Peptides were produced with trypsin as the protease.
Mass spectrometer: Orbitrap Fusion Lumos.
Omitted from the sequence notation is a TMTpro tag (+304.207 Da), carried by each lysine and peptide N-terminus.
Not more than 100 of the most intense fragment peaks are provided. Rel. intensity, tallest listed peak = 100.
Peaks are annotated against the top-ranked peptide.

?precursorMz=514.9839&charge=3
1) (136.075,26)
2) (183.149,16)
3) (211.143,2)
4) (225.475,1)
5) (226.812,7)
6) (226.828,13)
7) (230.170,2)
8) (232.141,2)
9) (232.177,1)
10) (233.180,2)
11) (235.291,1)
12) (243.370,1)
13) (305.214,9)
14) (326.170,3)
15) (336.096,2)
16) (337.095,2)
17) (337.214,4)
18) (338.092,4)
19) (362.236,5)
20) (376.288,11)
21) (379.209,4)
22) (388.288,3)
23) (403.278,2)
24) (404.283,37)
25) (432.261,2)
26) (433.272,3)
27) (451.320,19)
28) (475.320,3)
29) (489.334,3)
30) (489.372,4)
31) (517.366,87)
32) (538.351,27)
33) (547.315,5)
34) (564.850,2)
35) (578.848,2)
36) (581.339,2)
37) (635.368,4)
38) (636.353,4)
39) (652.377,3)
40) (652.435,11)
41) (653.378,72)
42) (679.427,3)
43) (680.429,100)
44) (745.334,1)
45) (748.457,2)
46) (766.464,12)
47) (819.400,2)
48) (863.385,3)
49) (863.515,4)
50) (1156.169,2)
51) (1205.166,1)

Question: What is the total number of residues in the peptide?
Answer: It contains 8 residues.

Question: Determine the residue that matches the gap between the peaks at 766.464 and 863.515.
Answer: Delta = 97.051; match: proline (P) (residue mass 97.053).

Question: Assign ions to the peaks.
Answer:
451.320 y1 +K
538.351 y2 +S
653.378 y3 +N(deam)
766.464 y4 +I
863.515 y5 +P
432.261 y5(2+)
404.283 b1 +V
517.366 b2 +L
680.429 b3 +Y
635.368 y3-H2O
636.353 y3-NH3
748.457 y4-H2O
376.288 a1
489.372 a2
652.435 a3
183.149 internal PI-CO
211.143 internal PI
326.170 internal PIN(deam)
136.075 imm(Y)
305.214 intact tag

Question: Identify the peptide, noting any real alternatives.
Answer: VLYPIN(deam)SK
Estimated confidence: 99%